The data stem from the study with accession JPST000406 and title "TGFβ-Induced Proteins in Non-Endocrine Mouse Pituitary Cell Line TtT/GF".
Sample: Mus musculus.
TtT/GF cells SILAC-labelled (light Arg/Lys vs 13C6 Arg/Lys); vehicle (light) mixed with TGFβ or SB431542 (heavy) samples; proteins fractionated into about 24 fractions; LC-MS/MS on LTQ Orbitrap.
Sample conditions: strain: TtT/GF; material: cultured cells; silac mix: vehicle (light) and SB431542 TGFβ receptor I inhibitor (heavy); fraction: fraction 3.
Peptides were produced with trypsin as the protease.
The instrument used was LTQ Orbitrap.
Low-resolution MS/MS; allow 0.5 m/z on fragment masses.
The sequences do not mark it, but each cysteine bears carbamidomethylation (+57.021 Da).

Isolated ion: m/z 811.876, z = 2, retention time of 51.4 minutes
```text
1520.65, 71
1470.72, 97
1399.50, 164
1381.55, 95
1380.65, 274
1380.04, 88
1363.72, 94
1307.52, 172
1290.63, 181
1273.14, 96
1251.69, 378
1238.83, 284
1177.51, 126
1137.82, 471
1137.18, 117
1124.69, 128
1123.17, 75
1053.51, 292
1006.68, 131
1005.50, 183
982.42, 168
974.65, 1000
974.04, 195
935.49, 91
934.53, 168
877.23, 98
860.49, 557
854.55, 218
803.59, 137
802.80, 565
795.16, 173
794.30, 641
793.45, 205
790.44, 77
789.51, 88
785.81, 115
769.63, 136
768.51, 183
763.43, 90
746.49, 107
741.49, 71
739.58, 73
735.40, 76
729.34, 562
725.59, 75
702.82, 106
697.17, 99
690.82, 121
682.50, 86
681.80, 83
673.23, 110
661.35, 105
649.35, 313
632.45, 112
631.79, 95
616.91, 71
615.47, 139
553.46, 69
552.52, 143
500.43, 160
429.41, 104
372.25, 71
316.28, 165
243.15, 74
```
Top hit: LEENYNMNDALYK[+6.0201]
ID confidence: 99%
PTMs: a heavy SILAC label on K13
Molecular formula: C64[13C]6H105N17O25S
Theoretical neutral mass: 1621.7390 Da
Explained intensity: 53%
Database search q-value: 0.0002
What each peak is:
```text
1520.65, 71 = ?
1470.72, 97 = b12
1399.50, 164 = ?
1381.55, 95 = y11 isotope
1380.65, 274 = y11
1380.04, 88 = ?
1363.72, 94 = y11-NH3
1307.52, 172 = b11
1290.63, 181 = b11-NH3
1273.14, 96 = ?
1251.69, 378 = y10
1238.83, 284 = ?
1177.51, 126 = b10-NH3
1137.82, 471 = y9
1137.18, 117 = ?
1124.69, 128 = ?
1123.17, 75 = ?
1053.51, 292 = ?
1006.68, 131 = ?
1005.50, 183 = ?
982.42, 168 = ?
974.65, 1000 = y8
974.04, 195 = ?
935.49, 91 = ?
934.53, 168 = ?
877.23, 98 = ?
860.49, 557 = y7
854.55, 218 = ?
803.59, 137 = ?
802.80, 565 = precursor-H2O++
795.16, 173 = ?
794.30, 641 = ?
793.45, 205 = ?
790.44, 77 = ?
789.51, 88 = ?
785.81, 115 = ?
769.63, 136 = ?
768.51, 183 = ?
763.43, 90 = b6
746.49, 107 = b6-NH3 or y12-H2O++
741.49, 71 = ?
739.58, 73 = ?
735.40, 76 = a6
729.34, 562 = y6
725.59, 75 = ?
702.82, 106 = ?
697.17, 99 = ?
690.82, 121 = y11++
682.50, 86 = ?
681.80, 83 = ?
673.23, 110 = ?
661.35, 105 = ?
649.35, 313 = b5
632.45, 112 = b5-NH3
631.79, 95 = ?
616.91, 71 = ?
615.47, 139 = y5
553.46, 69 = ?
552.52, 143 = ?
500.43, 160 = y4
429.41, 104 = y3
372.25, 71 = b3
316.28, 165 = y2
243.15, 74 = b2
```